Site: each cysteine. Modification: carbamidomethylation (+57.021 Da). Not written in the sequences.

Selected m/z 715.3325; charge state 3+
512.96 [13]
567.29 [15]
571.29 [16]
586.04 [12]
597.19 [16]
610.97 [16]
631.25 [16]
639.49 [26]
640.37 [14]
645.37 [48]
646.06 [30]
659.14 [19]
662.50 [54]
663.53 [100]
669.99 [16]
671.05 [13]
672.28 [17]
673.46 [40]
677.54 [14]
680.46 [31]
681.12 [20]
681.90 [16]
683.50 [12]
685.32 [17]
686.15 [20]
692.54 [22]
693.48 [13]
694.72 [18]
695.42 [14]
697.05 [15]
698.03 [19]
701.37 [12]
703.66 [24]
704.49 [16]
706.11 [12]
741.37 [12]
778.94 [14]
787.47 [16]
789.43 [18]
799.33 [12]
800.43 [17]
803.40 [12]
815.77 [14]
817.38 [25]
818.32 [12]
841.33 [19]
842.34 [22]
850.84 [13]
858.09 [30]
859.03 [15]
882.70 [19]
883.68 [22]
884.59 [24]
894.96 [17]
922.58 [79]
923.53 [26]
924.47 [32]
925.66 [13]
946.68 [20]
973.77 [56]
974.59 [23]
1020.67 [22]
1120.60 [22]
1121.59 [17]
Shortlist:
  HGGPHCNVFVEHGAGDVAQR (prob. 90%)
PTMs: only the fixed ones
Error: -0.4 ppm
Share of listed intensity explained: 9%
Cleavages seen: 3 of 19
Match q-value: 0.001
Order not fixed by the main ion series: H1-C6, N7-A14, D16-R20
Peak annotations:
| m/z | ion |
|---|---|
| 645.37 | y6 |
| 646.06 | b6 |
| 778.94 | b15(2+) |
| 841.33 | b8-H2O |
| 842.34 | b8-NH3 |

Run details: Organism: Mus musculus. Conditions of this sample: material: pulmonary artery smooth muscle cells; genotype: BMPR2 mutant, PERK conditional knockout; treatment: hypoxia. Protease: trypsin. Tandem mass spectra were obtained on Orbitrap Fusion ETD. Low-resolution MS/MS; allow 0.5 m/z on fragment masses.